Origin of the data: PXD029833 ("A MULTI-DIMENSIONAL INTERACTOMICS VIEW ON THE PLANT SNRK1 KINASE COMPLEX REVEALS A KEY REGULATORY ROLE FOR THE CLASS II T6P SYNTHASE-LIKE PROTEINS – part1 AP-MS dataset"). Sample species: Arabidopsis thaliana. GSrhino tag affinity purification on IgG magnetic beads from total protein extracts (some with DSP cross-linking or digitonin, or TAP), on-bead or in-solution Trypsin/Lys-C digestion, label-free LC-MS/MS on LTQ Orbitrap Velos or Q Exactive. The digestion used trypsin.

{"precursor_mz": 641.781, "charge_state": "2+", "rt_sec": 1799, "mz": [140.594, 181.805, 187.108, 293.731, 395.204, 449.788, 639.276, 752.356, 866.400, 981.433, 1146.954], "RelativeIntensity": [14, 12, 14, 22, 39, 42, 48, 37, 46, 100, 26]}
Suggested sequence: SDVDNLEDGYR
Confidence in the match: 0.99
Mods: none; Elemental formula: C52H79N15O23; Calculated monoisotopic mass: 1281.5473 Da; Explained intensity: 67%; Stretches of unproven order: S1-V3, E7-D8, G9-R11
Peak labels: 395.204 [y3]; 639.276 [y5]; 752.356 [y6]; 866.400 [y7]; 981.433 [y8]